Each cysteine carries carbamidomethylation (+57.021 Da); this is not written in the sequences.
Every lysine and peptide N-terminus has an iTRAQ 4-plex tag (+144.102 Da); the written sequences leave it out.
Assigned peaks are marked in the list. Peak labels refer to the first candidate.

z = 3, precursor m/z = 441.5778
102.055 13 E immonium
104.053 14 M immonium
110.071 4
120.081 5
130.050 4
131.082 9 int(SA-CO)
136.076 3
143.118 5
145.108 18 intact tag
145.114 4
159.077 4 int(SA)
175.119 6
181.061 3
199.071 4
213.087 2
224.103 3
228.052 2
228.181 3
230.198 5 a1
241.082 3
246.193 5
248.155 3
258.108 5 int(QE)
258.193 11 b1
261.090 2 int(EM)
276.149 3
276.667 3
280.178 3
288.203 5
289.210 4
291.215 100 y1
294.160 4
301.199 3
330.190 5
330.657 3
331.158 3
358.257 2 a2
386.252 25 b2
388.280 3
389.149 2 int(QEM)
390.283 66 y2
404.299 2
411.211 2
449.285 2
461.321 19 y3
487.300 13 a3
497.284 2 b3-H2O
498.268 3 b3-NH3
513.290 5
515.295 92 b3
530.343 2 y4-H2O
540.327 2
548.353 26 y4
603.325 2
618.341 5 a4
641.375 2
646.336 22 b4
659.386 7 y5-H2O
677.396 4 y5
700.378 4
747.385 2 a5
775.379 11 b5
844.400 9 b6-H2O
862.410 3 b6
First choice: LQEMESAVK (0.99)
Elemental formula: C51[13C]6H99N13[15N]2O18S
Error: -3.0 ppm
Intensity explained: 81%
Species: Mus musculus
Order taken from the database: none

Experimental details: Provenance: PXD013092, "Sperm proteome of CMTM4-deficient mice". Taxon: Mus musculus. The protease here was trypsin. Measurements were performed with Q Exactive as the instrument.